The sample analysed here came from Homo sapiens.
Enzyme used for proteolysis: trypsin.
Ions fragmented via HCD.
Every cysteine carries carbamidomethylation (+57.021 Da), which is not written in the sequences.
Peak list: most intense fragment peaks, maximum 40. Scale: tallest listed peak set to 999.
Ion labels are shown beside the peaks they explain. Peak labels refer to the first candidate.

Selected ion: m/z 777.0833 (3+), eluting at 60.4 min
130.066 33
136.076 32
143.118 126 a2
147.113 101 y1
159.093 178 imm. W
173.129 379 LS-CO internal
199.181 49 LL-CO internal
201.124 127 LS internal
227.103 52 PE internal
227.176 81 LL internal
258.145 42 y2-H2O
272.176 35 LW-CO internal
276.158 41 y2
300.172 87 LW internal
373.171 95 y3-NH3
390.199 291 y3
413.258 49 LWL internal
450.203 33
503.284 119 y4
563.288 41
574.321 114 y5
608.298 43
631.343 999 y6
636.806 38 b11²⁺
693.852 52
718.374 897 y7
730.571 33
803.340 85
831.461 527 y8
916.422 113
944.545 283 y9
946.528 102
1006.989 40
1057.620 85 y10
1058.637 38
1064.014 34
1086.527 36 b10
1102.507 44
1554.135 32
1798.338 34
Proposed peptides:
1. GIPESM[Oxidation]RGELWLLLSGAINEK (confident)
Modified residues: oxidation on M6; Molecular formula: C103H169N27O32S; Bond coverage: 11 of 20; Protein match: TBC1 domain family member 9 (TBC1D9, Q6ZT07); Organism: Homo sapiens; Precursor neutral mass: 2328.228 Da; Stretches of unproven order: G1-L10